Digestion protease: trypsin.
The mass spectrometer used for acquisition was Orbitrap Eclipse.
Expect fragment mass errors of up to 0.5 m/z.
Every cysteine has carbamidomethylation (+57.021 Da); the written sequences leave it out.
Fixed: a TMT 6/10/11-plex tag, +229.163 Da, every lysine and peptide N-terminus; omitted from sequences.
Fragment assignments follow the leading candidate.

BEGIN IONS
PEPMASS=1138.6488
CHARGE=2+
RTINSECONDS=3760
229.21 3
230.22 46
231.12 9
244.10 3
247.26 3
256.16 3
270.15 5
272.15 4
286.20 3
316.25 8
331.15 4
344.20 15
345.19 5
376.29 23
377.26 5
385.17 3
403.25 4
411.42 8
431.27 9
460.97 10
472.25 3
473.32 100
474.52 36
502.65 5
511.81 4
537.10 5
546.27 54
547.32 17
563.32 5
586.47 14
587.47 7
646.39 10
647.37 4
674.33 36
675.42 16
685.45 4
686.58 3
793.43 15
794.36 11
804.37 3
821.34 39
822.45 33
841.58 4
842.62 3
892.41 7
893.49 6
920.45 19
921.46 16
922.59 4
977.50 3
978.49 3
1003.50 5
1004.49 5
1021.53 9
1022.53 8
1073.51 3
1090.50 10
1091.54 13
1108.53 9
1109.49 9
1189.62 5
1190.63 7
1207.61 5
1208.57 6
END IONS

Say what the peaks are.
376.29 y1 +K; 473.32 y2 +P; 586.47 y3 +L; 685.45 y4 +V; 841.58 y6 +GV; 344.20 b1 +N; 431.27 b2 +S; 546.27 b3 +D; 674.33 b4 +Q; 821.34 b5 +F; 920.45 b6 +V; 1021.53 b7 +T; 1108.53 b8 +S; 1207.61 b9 +V; 804.37 b5-NH3; 1003.50 b7-H2O; 1090.50 b8-H2O; 1091.54 b8-NH3; 1189.62 b9-H2O; 1190.63 b9-NH3; 316.25 a1; 403.25 a2; 646.39 a4; 793.43 a5; 892.41 a6; 377.26 y1 M+1; 547.32 b3 M+1; 587.47 y3 M+1; 675.42 b4 M+1; 842.62 y6 M+1

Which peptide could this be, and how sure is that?
#1 NSDQFVTSVLDGVVLPK	very high

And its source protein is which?
Carboxylesterase 1F (Ces1f, Q91WU0), residues 313 to 329.

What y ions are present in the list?
y1, y2, y3, y4 and y6.

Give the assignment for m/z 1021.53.
The ion at m/z 1021.53 is b7, corresponding to the first 7 residues (NSDQFVT), charge 1+.

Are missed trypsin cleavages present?
It has none.